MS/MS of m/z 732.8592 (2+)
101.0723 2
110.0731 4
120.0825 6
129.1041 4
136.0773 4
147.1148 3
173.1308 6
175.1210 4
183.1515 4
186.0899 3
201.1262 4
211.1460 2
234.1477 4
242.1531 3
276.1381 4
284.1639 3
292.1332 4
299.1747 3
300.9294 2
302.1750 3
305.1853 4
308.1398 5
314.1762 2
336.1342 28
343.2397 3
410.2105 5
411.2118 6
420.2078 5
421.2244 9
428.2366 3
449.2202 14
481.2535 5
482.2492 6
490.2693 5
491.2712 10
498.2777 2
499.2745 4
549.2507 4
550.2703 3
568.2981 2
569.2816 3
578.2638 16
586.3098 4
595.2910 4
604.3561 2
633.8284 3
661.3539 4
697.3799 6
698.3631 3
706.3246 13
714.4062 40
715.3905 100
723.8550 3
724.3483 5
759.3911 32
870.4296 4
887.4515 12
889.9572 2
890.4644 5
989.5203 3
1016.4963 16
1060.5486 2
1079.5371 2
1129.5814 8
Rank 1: [Gln->pyro-Glu]-QSHLEQPLEMNR 0.99
Mods: cyclisation to pyroglutamate on the N-terminus | Molecular formula: C61H97N19O21S | Order taken from the database: Q1-S2, P7-L8, M10-N11
What each peak is: {"immonium Q": 101.07, "immonium H": 110.07, "y1": 175.12, "a3": 308.14, "b3": 336.13, "y3": 420.21, "a4": 421.22, "b4": 449.22, "y4": 549.25, "a5": 550.27, "b5": 578.26, "y10++": 633.83, "b6": 706.32, "p-H2O++": 723.86, "p-NH3++": 724.35, "y6": 759.39, "y7-NH3": 870.43, "y7": 887.45, "y8": 1016.50, "y9": 1129.58}

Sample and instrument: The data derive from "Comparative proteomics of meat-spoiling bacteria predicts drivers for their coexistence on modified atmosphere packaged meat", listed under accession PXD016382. The sample: material: bacterial cells; medium: meat simulation medium; time: exponential growth phase. The digest was prepared with trypsin. Instrument: Q Exactive HF-X; fragmentation: HCD.